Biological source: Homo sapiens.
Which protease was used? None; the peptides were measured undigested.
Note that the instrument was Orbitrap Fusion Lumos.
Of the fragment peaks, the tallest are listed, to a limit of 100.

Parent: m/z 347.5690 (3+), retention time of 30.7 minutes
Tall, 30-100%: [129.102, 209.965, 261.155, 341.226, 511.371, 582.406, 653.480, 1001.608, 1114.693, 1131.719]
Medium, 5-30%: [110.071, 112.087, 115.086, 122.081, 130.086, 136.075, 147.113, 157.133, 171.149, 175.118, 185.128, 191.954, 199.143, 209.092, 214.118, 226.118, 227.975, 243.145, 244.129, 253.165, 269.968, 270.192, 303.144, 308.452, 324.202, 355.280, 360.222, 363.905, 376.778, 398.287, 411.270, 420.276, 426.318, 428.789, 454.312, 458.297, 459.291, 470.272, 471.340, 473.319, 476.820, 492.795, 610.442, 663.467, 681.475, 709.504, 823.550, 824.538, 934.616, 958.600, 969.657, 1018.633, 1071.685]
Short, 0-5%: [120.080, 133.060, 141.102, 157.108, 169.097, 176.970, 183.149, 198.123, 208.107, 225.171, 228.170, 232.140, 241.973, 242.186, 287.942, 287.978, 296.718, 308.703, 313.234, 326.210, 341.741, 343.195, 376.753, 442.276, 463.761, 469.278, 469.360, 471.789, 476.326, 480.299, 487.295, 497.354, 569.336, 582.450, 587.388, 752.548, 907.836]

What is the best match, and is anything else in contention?
ALRIKVVNK (0.99)

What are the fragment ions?
immonium R-NH3 (112.087) | y1-H2O (129.102) | y1-NH3 (130.086) | y1 (147.113) | a2 (157.133) | b2 (185.128) | y2-H2O (243.145) | y2-NH3 (244.129) | y2 (261.155) | a3 (313.234) | b3-NH3 (324.202) | b3 (341.226) | y3-NH3 (343.195) | y3 (360.222) | int RIK (398.287) | y7-NH3++ (420.276) | a4 (426.318) | y7++ (428.789) | b4 (454.312) | y4 (459.291) | y8-NH3++ (476.820) | int RIKV (497.354) | int LRIK (511.371) | b5 (582.406) | y5 (587.388) | a6 (653.480) | b6-H2O (663.467) | b6 (681.475) | y8 (969.657)